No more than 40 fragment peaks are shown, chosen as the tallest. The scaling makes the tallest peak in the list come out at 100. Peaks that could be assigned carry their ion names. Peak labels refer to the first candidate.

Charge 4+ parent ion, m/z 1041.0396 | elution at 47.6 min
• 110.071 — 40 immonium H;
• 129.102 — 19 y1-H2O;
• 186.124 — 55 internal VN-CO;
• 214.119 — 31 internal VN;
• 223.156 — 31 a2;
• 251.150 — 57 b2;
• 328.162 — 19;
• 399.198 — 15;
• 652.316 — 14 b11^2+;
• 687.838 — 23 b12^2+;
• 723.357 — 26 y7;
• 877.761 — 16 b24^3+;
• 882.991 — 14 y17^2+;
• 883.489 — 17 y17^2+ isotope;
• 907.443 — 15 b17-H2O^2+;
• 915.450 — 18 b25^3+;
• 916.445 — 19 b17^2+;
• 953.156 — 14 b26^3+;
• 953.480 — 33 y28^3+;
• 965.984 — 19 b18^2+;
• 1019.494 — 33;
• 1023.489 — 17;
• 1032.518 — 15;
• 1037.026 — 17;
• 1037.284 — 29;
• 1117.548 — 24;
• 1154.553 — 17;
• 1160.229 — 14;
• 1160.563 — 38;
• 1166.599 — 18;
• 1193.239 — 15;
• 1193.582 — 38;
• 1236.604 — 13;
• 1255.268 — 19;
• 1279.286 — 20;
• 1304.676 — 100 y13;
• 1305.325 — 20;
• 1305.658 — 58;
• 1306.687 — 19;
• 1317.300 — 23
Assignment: HLSEIEQELSHAAGETVVMSFTPHLIPVNTGICSTITAK
Confidence: 90%
PTMs: none
Molecular formula: C182H294N48O59S2
Matched intensity: 54%
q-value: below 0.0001
Source protein: N-acetyl-gamma-glutamyl-phosphate reductase (argC, B2UKZ6)
Protein positions: 216-254
Stretches of unproven order: H1-L2, S3-H11, A13-V17, M19-T22, P23-H24, P27-I32, C33-K39

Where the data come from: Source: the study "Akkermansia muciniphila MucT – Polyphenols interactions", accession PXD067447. The material is from Akkermansia muciniphila ATCC BAA-835. Experimental condition: strain: MucT (ATCC BAA-835); material: cells; medium: basal medium; treatment: vehicle control; time: 12 h. Digestion: trypsin. Fragmentation by HCD; spectra measured on Orbitrap Exploris 480.